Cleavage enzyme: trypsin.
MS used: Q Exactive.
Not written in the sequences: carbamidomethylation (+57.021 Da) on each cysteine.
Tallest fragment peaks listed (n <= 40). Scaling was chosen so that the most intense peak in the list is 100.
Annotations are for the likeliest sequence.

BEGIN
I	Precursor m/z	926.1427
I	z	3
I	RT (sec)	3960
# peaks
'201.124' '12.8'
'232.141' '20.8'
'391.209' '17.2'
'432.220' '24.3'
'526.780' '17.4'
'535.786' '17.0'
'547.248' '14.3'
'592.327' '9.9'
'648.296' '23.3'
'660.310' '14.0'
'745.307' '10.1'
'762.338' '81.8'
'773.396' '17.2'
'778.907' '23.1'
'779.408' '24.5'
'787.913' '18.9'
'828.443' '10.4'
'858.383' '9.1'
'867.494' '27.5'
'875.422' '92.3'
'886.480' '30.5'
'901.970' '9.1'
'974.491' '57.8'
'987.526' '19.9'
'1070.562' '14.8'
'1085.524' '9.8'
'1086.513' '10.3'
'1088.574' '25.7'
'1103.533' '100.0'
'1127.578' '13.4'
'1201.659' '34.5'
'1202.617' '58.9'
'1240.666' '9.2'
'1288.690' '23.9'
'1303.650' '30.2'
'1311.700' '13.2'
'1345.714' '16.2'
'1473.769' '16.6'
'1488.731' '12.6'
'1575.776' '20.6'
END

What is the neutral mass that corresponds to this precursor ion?
It comes to 2775.406 Da, via (m/z − 1.00728) × 3.

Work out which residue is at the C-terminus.
R = arginine.

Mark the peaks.
232.141 y2 +GR | 432.220 y4 +AE | 547.248 y5 +D | 648.296 y6 +T | 762.338 y7 +N | 875.422 y8 +L | 974.491 y9 +V | 1103.533 y10 +E | 1303.650 y12 +TV | 1488.731 y14 +GQ | 1575.776 y15 +S | 391.209 b3 +AYR | 660.310 b6 +PGD | 773.396 b7 +I | 886.480 b8 +L | 987.526 b9 +T | 1088.574 b10 +T | 1201.659 b11 +L | 1288.690 b12 +S | 1345.714 b13 +G | 1473.769 b14 +Q | 787.913 b15++ +T | 901.970 b17++ +VE | 745.307 y7-NH3 | 1085.524 y10-H2O | 1086.513 y10-NH3 | 1070.562 b10-H2O | 535.786 b10-H2O++ | 592.327 b11-H2O++ | 778.907 b15-H2O++ | 828.443 b16-H2O++ | 201.124 LS internal | 779.408 b15-H2O++ iso1

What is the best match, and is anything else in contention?
AYRPGDILTTLSGQTVEVLNTDAEGR (0.99)

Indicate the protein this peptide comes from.
Probable cytosol aminopeptidase (pepA, Q7MZ27), residues 331 to 356.

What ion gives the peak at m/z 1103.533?
What appears at m/z 1103.533 is y10, namely the last 10 residues (EVLNTDAEGR), charge 1+.

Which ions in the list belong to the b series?
b3, b6, b7, b8, b9, b10, b11, b12, b13, b14, b15 and b17.